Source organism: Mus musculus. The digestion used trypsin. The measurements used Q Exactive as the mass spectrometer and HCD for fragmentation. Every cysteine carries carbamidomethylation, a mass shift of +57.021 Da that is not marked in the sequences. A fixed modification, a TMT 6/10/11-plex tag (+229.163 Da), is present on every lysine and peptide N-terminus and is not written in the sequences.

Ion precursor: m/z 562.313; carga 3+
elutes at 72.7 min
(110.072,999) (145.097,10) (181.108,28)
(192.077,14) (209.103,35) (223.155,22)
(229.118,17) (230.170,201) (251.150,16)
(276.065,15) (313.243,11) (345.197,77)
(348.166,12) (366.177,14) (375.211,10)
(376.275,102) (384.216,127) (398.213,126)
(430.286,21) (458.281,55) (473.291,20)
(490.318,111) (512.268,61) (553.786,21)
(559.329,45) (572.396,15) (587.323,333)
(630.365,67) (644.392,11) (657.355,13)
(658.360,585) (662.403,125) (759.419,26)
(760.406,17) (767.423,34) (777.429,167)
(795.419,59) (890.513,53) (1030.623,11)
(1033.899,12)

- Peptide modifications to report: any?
  Negative.

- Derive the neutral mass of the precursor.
  Using (m/z − 1.00728) × 3, the mass is 1683.917 Da.

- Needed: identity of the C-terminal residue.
  Lysine (K).

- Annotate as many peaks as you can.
  immonium H 110.072, b(4) 658.360, b(3) 587.323, intact tag 230.170, y(5) 777.429, b(5)^2 398.213, y(4) 662.403, y(2) 490.318, y(1) 376.275, b(1) 345.197, a(4) 630.365, b(7)^2 512.268, b(5) 795.419, b(2) 458.281, y(6) 890.513, a(3) 559.329, int AH 209.103, a(5) 767.423, int AH-CO 181.108, y(5)-H2O 759.419, int HI-CO 223.155, b(8)-H2O^2 553.786, a(2) 430.286, y(2)-NH3 473.291, int ID 229.118, y(5)-NH3 760.406, int HI 251.150, int HID 366.177, y(4)-H2O 644.392

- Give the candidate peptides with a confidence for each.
  DLEAHIDTANK
Confidence: almost certain
Other candidates: none close

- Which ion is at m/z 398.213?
  That peak, m/z 398.213, is b(5)^2: the first 5 residues (DLEAH), charge 2+.

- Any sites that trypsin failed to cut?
  None present.

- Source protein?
  Myosin-9 (Myh9, Q8VDD5), residues 1621 to 1631.